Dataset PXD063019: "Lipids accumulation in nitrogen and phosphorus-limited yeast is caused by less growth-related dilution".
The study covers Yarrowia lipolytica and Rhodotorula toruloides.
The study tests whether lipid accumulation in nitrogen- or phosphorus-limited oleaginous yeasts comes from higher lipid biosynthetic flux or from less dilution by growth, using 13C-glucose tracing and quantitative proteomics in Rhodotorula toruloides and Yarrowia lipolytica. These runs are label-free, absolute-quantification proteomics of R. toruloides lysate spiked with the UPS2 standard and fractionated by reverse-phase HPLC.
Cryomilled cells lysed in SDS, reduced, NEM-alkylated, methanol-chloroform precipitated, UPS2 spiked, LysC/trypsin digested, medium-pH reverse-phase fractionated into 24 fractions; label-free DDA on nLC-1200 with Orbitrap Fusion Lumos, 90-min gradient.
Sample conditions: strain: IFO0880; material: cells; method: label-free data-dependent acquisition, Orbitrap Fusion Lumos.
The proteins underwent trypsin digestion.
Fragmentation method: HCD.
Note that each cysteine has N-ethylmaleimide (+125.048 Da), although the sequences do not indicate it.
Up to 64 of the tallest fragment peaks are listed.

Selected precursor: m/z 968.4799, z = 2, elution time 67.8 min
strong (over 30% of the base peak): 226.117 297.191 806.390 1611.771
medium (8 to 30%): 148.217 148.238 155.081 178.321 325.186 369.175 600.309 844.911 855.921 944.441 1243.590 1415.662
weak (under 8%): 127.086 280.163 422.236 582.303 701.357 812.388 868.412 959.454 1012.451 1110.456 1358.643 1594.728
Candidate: GPAVPVGDWLDQTPQGNGK, probability 99%
Modified residues: none; Mass error: -1.8 ppm; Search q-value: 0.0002; Order taken from the database: G1-P2, G7-L10, D11-Q12, P14-K19
Fragment annotation:
* 127.086 = a2
* 155.081 = b2
* 226.117 = b3
* 297.191 = a4
* 325.186 = b4
* 369.175 = internal-PVGD
* 422.236 = b5
* 600.309 = y6
* 701.357 = y7
* 806.390 = y15^2
* 812.388 = y8-NH3
* 855.921 = y16^2
* 944.441 = y9
* 1415.662 = y13
* 1611.771 = y15